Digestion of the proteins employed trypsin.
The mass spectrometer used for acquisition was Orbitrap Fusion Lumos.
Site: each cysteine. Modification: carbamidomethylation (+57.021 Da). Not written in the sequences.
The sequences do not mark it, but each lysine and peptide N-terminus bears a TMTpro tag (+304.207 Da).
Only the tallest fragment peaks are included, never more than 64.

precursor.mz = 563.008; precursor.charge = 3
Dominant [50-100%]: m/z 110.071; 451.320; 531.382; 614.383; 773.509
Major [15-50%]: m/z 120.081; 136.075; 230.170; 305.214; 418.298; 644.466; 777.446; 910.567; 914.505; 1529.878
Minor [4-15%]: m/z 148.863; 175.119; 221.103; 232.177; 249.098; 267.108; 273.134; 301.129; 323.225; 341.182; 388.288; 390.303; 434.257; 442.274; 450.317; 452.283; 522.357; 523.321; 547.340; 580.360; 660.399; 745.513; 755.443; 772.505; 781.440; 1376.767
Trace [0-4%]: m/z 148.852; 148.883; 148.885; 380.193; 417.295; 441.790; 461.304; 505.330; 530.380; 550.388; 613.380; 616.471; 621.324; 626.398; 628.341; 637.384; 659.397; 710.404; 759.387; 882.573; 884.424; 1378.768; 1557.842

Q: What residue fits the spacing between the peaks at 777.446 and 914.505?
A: Gap 137.059: histidine (H), residue mass 137.059.

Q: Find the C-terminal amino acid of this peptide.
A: Lysine, i.e. K.

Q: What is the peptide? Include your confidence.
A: ILLEHYYK
Est. probability: 99%
Other candidates: none in contention

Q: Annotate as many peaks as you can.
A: b4 at 773.509, imm. H at 110.071, y1 at 451.320, y2 at 614.383, b2 at 531.382, b1 at 418.298, b3 at 644.466, b5 at 910.567, y3 at 777.446, tag ion at 305.214, imm. Y at 136.075, y4 at 914.505, a1 at 390.303, a4 at 745.513, HY-CO internal at 273.134, HY internal at 301.129, EH internal at 267.108, EH-H2O internal at 249.098, a3 at 616.471, a5 at 882.573, LEH internal at 380.193

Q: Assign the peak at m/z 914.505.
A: The ion y4 accounts for m/z 914.505: the last 4 residues (HYYK), charge 1+.